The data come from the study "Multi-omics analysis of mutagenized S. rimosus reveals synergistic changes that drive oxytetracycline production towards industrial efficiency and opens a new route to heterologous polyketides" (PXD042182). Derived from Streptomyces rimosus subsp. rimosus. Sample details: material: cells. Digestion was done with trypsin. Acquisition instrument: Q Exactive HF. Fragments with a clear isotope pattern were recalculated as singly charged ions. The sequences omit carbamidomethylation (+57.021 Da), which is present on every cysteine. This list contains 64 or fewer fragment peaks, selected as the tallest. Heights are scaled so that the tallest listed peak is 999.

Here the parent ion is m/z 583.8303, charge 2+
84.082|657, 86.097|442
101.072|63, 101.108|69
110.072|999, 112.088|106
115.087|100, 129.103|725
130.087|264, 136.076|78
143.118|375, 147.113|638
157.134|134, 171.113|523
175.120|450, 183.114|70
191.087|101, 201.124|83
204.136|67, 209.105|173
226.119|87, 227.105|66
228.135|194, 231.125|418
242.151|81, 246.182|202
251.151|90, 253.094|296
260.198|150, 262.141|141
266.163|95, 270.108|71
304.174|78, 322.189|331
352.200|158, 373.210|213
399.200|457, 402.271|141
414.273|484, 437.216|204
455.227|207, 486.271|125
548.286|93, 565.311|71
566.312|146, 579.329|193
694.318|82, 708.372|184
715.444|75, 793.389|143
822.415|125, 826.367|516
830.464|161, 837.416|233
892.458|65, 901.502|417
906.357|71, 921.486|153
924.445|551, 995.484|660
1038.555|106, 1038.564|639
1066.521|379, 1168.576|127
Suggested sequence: KHADALEGVVK
Match confidence: almost certain
Modifications: none
Theoretical neutral mass: 1165.6455 Da
Precursor error: +0.4 ppm
Matched intensity: 34%
Backbone bonds with an ion: 8 of 10
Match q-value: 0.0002
Precursor neutral mass: 1165.646 Da
Residues whose order the peaks leave open: A5-E7
Annotated peaks:
84.082|657 "imm. K-NH3", 86.097|442 "imm. L/I"
101.072|63 "unassigned", 101.108|69 "a1+"
110.072|999 "imm. H", 112.088|106 "unassigned"
115.087|100 "unassigned", 129.103|725 "y1-H2O+"
130.087|264 "y1-NH3+", 136.076|78 "unassigned"
143.118|375 "unassigned", 147.113|638 "y1+"
157.134|134 "unassigned", 171.113|523 "unassigned"
175.120|450 "unassigned", 183.114|70 "unassigned"
191.087|101 "unassigned", 201.124|83 "unassigned"
204.136|67 "unassigned", 209.105|173 "unassigned"
226.119|87 "unassigned", 227.105|66 "unassigned"
228.135|194 "unassigned", 231.125|418 "unassigned"
242.151|81 "unassigned", 246.182|202 "y2+"
251.151|90 "unassigned", 253.094|296 "unassigned"
260.198|150 "unassigned", 262.141|141 "unassigned"
266.163|95 "b2+", 270.108|71 "unassigned"
304.174|78 "unassigned", 322.189|331 "unassigned"
352.200|158 "unassigned", 373.210|213 "unassigned"
399.200|457 "unassigned", 402.271|141 "y4+"
414.273|484 "unassigned", 437.216|204 "unassigned"
455.227|207 "unassigned", 486.271|125 "unassigned"
548.286|93 "unassigned", 565.311|71 "unassigned"
566.312|146 "unassigned", 579.329|193 "unassigned"
694.318|82 "unassigned", 708.372|184 "unassigned"
715.444|75 "y7+", 793.389|143 "unassigned"
822.415|125 "b8+", 826.367|516 "unassigned"
830.464|161 "y8+", 837.416|233 "unassigned"
892.458|65 "unassigned", 901.502|417 "y9+"
906.357|71 "unassigned", 921.486|153 "b9+"
924.445|551 "unassigned", 995.484|660 "unassigned"
1038.555|106 "y10+", 1038.564|639 "unassigned"
1066.521|379 "unassigned", 1168.576|127 "unassigned"